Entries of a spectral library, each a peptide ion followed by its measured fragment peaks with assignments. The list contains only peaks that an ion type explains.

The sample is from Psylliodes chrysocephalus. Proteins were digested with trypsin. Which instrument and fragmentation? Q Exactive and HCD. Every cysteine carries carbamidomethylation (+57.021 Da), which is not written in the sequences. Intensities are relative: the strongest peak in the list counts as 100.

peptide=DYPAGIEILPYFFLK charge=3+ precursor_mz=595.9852
130.0861	5	y1-NH3
136.0757	15	imm. Y
141.1021	8	int. PA-CO
143.1179	4	int. GI-CO
147.1127	11	y1
169.0972	10	int. PA
171.1132	2	int. GI
226.1187	21	int. PAG
233.1278	14	int. YP-CO
243.1356	6	int. IE
251.1024	98	a2
260.1960	9	y2
261.1233	22	int. YP
279.0978	12	b2
295.1421	6	int. FF
300.1552	5	int. GIE
311.1385	2	int. YF
339.2021	16	int. PAGI
376.1487	2	b3
407.2644	15	y3
407.7279	33	y6++
458.2053	2	int. YFF
468.2455	49	int. PAGIE
504.2087	7	b5
554.3347	19	y4
555.2583	19	int. PYFF
581.3296	36	int. PAGIEI
617.2903	7	b6
668.3461	11	int. PYFFL
717.3959	14	y5
746.3329	17	b7
754.4372	2	y13++
814.4492	100	y6
831.4203	2	a8
859.4201	10	b8
927.5275	11	y7
1169.6569	6	y9
1339.7583	2	y11
Posterior probability: 99%